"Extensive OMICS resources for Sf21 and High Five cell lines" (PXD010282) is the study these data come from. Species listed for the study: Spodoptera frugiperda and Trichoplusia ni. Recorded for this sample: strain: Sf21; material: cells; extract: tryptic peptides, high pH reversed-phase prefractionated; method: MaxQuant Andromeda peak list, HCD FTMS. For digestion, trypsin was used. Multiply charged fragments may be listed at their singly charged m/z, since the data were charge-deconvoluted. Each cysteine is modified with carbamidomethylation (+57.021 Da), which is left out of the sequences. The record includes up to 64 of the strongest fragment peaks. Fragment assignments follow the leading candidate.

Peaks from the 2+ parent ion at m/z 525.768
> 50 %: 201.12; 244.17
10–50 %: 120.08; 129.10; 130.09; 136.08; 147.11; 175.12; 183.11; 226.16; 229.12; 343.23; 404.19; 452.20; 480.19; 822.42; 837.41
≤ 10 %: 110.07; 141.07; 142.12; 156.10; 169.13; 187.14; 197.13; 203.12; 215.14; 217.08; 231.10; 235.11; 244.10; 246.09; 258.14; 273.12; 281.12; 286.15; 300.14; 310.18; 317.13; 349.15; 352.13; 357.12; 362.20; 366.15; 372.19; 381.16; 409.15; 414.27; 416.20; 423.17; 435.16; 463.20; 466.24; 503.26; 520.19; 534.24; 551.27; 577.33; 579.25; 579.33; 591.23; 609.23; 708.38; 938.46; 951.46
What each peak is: 147.11 = y1; 244.17 = y2; 343.23 = y3; 414.27 = y4; 577.33 = y5; 708.38 = y6; 822.42 = y8; 951.46 = y9; 229.12 = b2; 129.10 = y1-H2O; 130.09 = y1-NH3; 226.16 = y2-H2O; 201.12 = a2; 258.14 = a3; 169.13 = int VP-CO; 197.13 = int VP; 235.11 = int YA; 244.10 = int EGG; 246.09 = int GGM; 352.13 = int GMY; 366.15 = int MYA; 409.15 = int GGMY; 423.17 = int GMYA; 136.08 = imm. Y
First choice: VEGGMYAVPK
How sure: 99%
Calculated mass: 1049.5216 Da; Explained intensity: 59%; Bonds covered: 8 of 9